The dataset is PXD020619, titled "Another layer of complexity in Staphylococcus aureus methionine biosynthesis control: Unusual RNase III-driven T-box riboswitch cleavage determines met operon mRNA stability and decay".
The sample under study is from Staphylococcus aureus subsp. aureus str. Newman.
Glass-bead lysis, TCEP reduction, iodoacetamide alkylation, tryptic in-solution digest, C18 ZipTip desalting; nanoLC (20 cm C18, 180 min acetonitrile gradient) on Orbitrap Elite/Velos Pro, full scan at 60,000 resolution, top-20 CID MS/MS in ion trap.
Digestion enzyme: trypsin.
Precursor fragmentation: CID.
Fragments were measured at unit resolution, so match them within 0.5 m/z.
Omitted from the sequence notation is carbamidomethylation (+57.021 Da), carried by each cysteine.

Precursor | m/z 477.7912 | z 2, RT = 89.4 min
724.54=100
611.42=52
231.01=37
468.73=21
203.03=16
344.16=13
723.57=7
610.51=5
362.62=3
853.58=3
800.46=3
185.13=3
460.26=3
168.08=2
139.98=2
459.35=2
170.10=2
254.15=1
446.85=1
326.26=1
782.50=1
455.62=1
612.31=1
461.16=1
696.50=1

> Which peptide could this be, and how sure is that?
1. TELPFLVK[Label:13C(6)15N(2)] (prob. 99%)

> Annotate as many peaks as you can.
- 724.54: y(6)
- 611.42: y(5)
- 231.01: b(2)
- 468.73: precursor-H2O++
- 203.03: a(2)
- 344.16: b(3)
- 362.62: y(6)++
- 853.58: y(7)
- 800.46: b(7)
- 254.15: y(2)
- 612.31: y(5) 13C